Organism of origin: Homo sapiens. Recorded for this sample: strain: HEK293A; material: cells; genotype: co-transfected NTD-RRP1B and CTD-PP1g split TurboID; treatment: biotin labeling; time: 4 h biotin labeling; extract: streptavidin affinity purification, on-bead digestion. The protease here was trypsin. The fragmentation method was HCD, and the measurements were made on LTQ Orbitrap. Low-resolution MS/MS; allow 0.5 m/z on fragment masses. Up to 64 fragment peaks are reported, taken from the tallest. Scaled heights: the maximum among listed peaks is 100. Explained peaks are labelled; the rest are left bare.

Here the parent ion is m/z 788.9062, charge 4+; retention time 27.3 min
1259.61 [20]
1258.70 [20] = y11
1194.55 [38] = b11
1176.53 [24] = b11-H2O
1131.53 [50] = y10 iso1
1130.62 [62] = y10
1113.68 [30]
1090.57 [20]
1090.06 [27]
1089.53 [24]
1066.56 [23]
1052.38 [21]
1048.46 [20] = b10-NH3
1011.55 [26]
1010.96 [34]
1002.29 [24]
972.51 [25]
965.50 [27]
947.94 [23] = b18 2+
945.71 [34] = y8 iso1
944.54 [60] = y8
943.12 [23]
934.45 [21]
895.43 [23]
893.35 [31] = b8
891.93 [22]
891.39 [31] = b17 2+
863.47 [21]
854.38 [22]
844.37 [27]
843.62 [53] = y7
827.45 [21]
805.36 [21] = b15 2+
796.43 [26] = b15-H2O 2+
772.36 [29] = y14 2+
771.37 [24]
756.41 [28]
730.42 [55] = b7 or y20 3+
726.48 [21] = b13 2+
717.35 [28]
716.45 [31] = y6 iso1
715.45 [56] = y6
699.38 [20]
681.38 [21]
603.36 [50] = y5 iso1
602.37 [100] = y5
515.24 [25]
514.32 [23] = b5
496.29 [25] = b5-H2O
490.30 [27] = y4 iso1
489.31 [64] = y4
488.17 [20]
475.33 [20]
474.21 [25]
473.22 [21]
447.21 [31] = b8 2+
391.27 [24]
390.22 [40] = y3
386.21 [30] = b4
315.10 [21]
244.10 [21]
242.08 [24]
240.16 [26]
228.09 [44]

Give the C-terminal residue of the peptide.
It is lysine (K).

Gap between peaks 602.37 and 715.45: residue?
Subtraction gives 113.08, which matches the residue mass of leucine or isoleucine (L/I) (113.08).

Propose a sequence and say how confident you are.
1. KSGLQTDYATEKESADGLQGETQLLVSRK (confidence 99%)

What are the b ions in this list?
b4, b5, b8, b11, b13, b15, b17 and b18.

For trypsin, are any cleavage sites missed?
The enzyme failed to cut after K1, K12 and R28, giving a count of 3.

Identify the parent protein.
Proliferation marker protein Ki-67 (MKI67, P46013), residues 263 to 291.

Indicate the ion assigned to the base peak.
What appears at m/z 602.37 is y5, namely the last 5 residues (LVSRK), charge 1+.